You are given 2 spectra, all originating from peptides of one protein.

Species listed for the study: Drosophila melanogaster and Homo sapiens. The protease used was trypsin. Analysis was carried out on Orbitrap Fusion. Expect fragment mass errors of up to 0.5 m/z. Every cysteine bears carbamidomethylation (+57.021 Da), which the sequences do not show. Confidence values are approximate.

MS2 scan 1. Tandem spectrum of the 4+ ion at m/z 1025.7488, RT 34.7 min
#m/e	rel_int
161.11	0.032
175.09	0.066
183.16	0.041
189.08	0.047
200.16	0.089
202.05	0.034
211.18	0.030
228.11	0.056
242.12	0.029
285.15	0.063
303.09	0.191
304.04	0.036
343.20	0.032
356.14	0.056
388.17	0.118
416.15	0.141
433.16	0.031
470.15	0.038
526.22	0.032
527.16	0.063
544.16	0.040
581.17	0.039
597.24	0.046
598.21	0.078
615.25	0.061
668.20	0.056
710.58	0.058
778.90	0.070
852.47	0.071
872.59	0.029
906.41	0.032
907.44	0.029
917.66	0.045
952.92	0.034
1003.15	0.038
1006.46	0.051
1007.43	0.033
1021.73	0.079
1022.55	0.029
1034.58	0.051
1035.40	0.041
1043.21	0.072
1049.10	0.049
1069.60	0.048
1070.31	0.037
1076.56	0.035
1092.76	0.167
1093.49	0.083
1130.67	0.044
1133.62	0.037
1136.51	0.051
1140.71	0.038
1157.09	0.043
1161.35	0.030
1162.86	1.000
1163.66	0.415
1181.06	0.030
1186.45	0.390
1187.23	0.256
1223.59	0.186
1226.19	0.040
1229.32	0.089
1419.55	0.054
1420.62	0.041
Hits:
- TSNLQAPIMQLEGHEGEIFTAEFHPEGELLLSSGFDR (prob. 98%)
Matched peaks:
y1+ +R 175.09
y5+ 581.17
y6+ +S 668.20
y10+ 1136.51
y14++ 778.90
y15++ +F 852.47
y18++ +TAE 1003.15
y19++ +F 1076.56
y22++ +GEI 1226.19
y29+++ 1092.76
y31+++ +PI 1162.86
y32+++ +A 1186.45
y33+++ +Q 1229.32
b2+ +TS 189.08
b3+ +N 303.09
b4+ +L 416.15
b5+ +Q 544.16
b6+ +A 615.25
b3-H2O+ 285.15
b5-H2O+ 526.22
b5-NH3+ 527.16
b6-NH3+ 598.21
a2+ 161.11
a4+ 388.17

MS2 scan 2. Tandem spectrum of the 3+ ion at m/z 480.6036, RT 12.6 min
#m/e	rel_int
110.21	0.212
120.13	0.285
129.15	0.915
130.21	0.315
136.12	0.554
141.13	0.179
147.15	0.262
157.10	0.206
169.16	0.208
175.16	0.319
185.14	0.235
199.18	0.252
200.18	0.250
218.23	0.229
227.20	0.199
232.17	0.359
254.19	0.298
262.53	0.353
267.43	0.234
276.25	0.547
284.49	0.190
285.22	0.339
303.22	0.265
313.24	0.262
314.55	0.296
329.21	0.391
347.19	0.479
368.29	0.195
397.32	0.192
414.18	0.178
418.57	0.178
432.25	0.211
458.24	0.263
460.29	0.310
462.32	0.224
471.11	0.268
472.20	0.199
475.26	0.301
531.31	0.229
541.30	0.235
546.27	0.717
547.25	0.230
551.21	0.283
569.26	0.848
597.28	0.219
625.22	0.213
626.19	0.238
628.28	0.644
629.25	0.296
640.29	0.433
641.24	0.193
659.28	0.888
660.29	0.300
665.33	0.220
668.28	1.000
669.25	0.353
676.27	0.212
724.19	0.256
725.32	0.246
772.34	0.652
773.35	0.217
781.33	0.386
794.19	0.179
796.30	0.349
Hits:
- RPNNSVILAQEAK (prob. 99%)
Matched peaks:
y1+ +K 147.15
y2+ +A 218.23
y3+ +E 347.19
y4+ +Q 475.26
y5+ +A 546.27
y6+ +L 659.28
y7+ +I 772.34
b2+ +RP 254.19
b3+ +N 368.29
b5+ +NS 569.26
b5++ 285.22
b6+ +V 668.28
b7+ +I 781.33
y4-NH3+ 458.24
b5-H2O+ 551.21
a1+ 129.15
a5+ 541.30
y6+ isotope 660.29
b6+ isotope 669.25
y7+ isotope 773.35

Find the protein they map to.
U5 small nuclear ribonucleoprotein 40 kDa protein (Dmel\CG3436, Q9VPL0, Drosophila melanogaster).

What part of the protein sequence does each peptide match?
RPNNSVILAQEAK (5-17), TSNLQAPIMQLEGHEGEIFTAEFHPEGELLLSSGFDR (41-77).

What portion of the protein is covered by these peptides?
14% coverage, from 50 of 347 residues.